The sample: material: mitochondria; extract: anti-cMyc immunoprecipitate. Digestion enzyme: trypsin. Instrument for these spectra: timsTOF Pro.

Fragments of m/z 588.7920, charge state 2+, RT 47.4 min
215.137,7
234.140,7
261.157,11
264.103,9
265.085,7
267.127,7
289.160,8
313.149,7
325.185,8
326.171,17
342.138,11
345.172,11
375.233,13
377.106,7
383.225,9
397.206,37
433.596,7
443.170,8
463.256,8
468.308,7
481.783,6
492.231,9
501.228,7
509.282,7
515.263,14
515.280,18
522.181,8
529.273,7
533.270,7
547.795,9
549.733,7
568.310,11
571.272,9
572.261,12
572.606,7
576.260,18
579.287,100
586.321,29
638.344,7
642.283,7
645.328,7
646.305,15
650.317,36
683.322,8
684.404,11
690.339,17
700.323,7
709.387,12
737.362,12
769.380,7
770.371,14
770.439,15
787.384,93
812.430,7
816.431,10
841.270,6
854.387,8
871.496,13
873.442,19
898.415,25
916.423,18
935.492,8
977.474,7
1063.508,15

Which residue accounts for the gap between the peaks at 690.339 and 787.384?
gap=97.045; residue=proline (P); residue mass=97.053

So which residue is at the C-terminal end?
Lysine [K].

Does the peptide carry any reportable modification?
No modification to report.

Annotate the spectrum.
492.231 = y4 | 690.339 = y6 | 787.384 = y7 | 916.423 = y8 | 1063.508 = y9 | 261.157 = b2 | 345.172 = y3-H2O | 571.272 = y5-H2O | 572.261 = y5-NH3 | 769.380 = y7-H2O | 770.371 = y7-NH3 | 898.415 = y8-H2O

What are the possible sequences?
IFEPTPEDTK
Assignment confidence: high, 99%

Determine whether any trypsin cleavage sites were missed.
No missed sites.

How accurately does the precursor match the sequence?
m/z calculated: 588.7928. Resulting error: -1.3 ppm.